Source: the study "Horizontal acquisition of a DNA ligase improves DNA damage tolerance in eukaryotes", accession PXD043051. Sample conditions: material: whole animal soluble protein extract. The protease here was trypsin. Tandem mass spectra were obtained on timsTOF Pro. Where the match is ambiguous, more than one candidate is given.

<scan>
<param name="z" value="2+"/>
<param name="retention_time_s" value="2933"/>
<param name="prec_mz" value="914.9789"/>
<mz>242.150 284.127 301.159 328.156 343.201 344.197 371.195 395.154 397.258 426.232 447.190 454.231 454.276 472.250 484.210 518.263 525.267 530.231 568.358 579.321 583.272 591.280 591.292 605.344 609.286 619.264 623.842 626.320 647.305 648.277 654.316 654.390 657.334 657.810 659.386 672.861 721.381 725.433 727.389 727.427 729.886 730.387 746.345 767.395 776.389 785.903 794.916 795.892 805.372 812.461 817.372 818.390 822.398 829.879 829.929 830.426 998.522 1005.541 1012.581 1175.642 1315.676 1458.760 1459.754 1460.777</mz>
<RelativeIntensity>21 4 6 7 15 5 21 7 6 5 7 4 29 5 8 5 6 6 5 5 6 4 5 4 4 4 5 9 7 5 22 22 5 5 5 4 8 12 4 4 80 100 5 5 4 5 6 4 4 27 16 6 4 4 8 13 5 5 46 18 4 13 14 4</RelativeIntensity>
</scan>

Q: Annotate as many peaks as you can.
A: 397.258 -> y3 +HLK, 454.276 -> y4 +G, 654.390 -> y6 +SI, 725.433 -> y7 +A, 812.461 -> y8 +S, 1012.581 -> y10 +VT, 1175.642 -> y11 +Y, 623.842 -> y12++ +A, 1458.760 -> y14 +PD, 729.886 -> y14++, 829.929 -> y16++ +AE, 242.150 -> b3 +AVA, 371.195 -> b4 +E, 583.272 -> b6 +PD, 654.316 -> b7 +A, 817.372 -> b8 +Y, 579.321 -> y11-H2O++, 721.381 -> y14-NH3++, 785.903 -> y15-NH3++, 776.389 -> b16-H2O++, 284.127 -> internal PDA, 447.190 -> internal PDAY, 647.305 -> internal PDAYVT, 730.387 -> y14++ iso1, 830.426 -> y16++ iso1, 1459.754 -> y14 iso1

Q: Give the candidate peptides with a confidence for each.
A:
1. AVAEPDAYVTSASIGHLK	99%

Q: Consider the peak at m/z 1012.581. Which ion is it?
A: The peak at m/z 1012.581 comes from y10, that is, the last 10 residues (VTSASIGHLK), charge 1+.